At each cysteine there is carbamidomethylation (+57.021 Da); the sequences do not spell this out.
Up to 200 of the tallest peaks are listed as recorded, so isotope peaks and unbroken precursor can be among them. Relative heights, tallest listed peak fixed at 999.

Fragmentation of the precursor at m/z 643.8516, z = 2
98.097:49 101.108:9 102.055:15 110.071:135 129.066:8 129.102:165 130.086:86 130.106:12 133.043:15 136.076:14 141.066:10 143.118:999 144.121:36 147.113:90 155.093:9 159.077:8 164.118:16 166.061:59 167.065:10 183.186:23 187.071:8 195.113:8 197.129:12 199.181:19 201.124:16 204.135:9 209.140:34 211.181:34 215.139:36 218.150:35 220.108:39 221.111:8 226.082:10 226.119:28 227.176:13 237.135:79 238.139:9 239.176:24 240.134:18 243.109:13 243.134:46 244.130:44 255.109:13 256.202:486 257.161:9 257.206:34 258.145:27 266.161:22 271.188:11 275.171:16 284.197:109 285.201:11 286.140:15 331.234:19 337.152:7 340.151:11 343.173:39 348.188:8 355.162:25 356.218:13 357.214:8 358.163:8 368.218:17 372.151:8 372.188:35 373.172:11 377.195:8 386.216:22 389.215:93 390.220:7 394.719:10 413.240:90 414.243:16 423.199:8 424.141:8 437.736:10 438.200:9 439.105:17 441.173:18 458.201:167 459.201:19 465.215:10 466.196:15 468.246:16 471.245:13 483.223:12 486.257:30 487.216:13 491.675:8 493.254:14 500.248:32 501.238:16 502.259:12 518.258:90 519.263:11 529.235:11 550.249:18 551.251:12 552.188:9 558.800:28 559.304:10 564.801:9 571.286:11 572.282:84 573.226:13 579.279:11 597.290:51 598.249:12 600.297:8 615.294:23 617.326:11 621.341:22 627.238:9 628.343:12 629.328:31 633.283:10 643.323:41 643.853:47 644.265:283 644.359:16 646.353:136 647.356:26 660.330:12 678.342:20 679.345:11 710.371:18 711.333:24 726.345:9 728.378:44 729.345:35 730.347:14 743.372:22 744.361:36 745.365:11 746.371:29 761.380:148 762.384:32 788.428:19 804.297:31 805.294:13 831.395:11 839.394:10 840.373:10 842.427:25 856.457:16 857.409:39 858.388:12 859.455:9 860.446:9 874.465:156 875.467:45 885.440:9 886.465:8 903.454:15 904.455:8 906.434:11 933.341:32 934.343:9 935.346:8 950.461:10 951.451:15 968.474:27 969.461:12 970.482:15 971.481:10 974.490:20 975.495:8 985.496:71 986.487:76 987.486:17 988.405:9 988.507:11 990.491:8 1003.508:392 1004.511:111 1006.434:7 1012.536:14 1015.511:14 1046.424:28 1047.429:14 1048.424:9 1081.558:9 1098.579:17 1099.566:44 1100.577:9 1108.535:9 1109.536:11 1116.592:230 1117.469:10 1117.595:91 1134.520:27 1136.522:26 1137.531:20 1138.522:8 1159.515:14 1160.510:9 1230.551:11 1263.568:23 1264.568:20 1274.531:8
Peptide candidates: none found
Neutral mass: 1285.689 Da

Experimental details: The sample under study is from Borreliella burgdorferi. The sample: run type: fraction series; strain: B31-5A4; extract: total proteome, high pH reversed-phase fractionation; fraction: fraction 9.